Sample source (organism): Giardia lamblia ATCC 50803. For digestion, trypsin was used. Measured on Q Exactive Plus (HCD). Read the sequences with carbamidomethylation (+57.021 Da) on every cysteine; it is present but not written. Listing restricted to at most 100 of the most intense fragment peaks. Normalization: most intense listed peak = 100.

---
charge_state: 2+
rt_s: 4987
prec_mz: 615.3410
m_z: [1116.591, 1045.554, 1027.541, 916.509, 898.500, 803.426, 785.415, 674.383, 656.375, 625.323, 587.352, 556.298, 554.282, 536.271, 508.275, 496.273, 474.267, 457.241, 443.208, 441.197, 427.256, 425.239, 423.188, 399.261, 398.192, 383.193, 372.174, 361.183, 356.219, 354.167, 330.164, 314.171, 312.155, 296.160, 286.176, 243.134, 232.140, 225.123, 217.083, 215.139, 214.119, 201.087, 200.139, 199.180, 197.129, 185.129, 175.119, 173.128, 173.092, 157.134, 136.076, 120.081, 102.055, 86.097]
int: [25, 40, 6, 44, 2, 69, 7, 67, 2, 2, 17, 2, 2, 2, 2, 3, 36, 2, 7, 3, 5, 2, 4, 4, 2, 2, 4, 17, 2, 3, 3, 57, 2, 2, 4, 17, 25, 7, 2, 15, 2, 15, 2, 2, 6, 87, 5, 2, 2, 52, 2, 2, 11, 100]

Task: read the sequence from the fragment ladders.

Neutral mass 1228.667 Da (precursor m/z 615.3410, 2+).

y series, read from the C-terminus, starting from water plus a proton (19.018):
y1 175.119: +156.101 = R
y2 232.140: +57.021 = G
y3 361.183: +129.043 = E
y4 474.267: +113.084 = L/I
y5 587.352: +113.085 = L/I
y6 674.383: +87.031 = S
y7 803.426: +129.043 = E
y8 916.509: +113.083 = L/I
y9 1045.554: +129.045 = E
y10 1116.591: +71.037 = A
Mass difference, last y ion to MH+: 113.08 = L/I

With a proton (1.007) as the starting point, the b ladder from the N-terminus reads:
b2 185.129: +184.122 = perhaps A + L/I (order unknown)
b3 314.171: +129.042 = E
b4 427.256: +113.085 = L/I
b5 556.298: +129.042 = E

With a calculated mass of 1228.666 Da, IAELESILEGR is the matched peptide. The steps do not tell L from I, so the letters chosen there are not shown by the ladders.

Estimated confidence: 0.99
Peak identities: 86.097: immonium L/I | 102.055: immonium E | 157.134: a2 | 173.092: int(AE-CO) | 175.119: y1 | 185.129: b2 | 201.087: int(AE) | 215.139: int(EL-CO) | 217.083: int(ES) | 225.123: int(EL-H2O) | 232.140: y2 | 243.134: int(EL) | 286.176: a3 | 296.160: b3-H2O | 312.155: int(LES-H2O) | 314.171: b3 | 330.164: int(LES) | 354.167: int(ELE-H2O) | 356.219: int(ILE) | 361.183: y3 | 372.174: int(ELE) | 399.261: a4 | 427.256: b4 | 457.241: y4-NH3 | 474.267: y4 | 556.298: b5 | 587.352: y5 | 625.323: b6-H2O | 656.375: y6-H2O | 674.383: y6 | 785.415: y7-H2O | 803.426: y7 | 898.500: y8-H2O | 916.509: y8 | 1027.541: y9-H2O | 1045.554: y9 | 1116.591: y10